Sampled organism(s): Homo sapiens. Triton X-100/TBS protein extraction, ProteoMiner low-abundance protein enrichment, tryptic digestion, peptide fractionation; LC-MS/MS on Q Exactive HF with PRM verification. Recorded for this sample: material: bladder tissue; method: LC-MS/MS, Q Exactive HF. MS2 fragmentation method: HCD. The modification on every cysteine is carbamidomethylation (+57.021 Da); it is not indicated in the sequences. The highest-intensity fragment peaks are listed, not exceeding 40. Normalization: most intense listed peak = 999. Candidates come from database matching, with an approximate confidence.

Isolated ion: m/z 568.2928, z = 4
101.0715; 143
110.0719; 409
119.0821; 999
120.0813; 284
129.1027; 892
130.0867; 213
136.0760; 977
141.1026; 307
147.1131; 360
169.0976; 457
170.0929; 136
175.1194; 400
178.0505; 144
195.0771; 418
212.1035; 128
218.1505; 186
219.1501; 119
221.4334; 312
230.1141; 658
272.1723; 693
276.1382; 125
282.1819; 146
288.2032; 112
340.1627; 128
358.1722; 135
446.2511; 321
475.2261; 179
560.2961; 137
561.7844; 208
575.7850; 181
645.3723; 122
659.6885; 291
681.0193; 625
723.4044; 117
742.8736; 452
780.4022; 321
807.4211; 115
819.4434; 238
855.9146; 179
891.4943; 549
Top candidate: TQPAIM[Oxidation]KPTEEHPAYTQIAK - 0.90
Chemical formula: C100H160N26O32S | Precursor error: +0.4 ppm | Explained intensity: 56% | Protein: Secretory carrier-associated membrane protein 1 (SCAMP1, O15126) | Position in protein: 59-78 | Taxon: Homo sapiens | Stretches of unproven order: T1-Q2, P3-K7, P8-H12, P13-A14, T16-I18
Peak identities:
immonium Q 101.0715
immonium H 110.0719
y1-H2O 129.1027
y1-NH3 130.0867
immonium Y 136.0760
int(PA-CO) 141.1026
y1 147.1131
int(PA) 169.0976
b2-H2O 212.1035
y2 218.1505
b2 230.1141
int(M[Oxidation]K) 276.1382
int(PAI) 282.1819
y8++ 446.2511
y18+++ 681.0193
y6 723.4044
y13++ 742.8736
b15++ 855.9146
y8 891.4943